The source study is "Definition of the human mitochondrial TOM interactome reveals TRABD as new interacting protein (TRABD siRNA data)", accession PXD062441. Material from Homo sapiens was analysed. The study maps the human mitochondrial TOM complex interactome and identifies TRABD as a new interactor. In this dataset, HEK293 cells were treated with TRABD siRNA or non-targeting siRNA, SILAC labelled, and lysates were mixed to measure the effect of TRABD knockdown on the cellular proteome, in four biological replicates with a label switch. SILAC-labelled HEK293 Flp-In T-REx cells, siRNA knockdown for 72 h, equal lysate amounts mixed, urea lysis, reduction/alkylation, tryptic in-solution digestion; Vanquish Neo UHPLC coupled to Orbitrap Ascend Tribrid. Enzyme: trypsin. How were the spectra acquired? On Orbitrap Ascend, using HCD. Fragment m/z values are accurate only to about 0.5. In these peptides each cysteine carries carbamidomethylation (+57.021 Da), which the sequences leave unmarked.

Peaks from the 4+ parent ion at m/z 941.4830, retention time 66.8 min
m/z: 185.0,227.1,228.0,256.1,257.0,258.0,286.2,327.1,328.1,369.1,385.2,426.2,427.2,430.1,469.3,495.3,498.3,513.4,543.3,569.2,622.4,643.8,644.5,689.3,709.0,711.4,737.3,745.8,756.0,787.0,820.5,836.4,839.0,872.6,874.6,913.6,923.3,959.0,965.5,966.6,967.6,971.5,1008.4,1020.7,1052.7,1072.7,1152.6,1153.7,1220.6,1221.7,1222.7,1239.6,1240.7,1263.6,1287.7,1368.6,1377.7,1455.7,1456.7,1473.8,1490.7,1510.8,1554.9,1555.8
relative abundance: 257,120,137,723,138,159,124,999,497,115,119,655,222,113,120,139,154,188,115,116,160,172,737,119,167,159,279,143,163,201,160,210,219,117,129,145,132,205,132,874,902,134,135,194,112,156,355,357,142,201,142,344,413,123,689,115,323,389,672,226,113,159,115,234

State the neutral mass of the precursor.
Applying (m/z − 1.00728) × 4 yields 3761.903 Da.

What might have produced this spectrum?
ILTVEDHYYEGGIGEAVSSAVVGEPGITVTHLAVNR[+10.0083] - 0.99

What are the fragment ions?
967.6 b18²⁺; 644.5 y12²⁺; 1287.7 y12; 1456.7 y14-NH3; 1455.7 y14-H2O; 1377.7 b12; 185.0 y1; 1555.8 y15-NH3; 1473.8 y14; 839.0 b15²⁺; 836.4 y16²⁺; 959.0 y19²⁺; 787.0 y15²⁺; 709.0 y13²⁺; 820.5 y7; 745.8 b13²⁺; 1008.4 y20²⁺; 971.5 b8; 874.6 b16²⁺; 1263.6 b10; 227.1 b2; 469.3 y4; 689.3 b12²⁺; 1554.9 y15-H2O; 1490.7 b13

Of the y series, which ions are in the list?
y1, y4, y7, y12, y13, y14, y15, y16, y19 and y20.

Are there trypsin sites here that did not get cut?
None.

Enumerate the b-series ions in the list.
b2, b8, b10, b12, b13, b15, b16 and b18.

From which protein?
Transketolase (TKT, P29401), residues 556 to 591.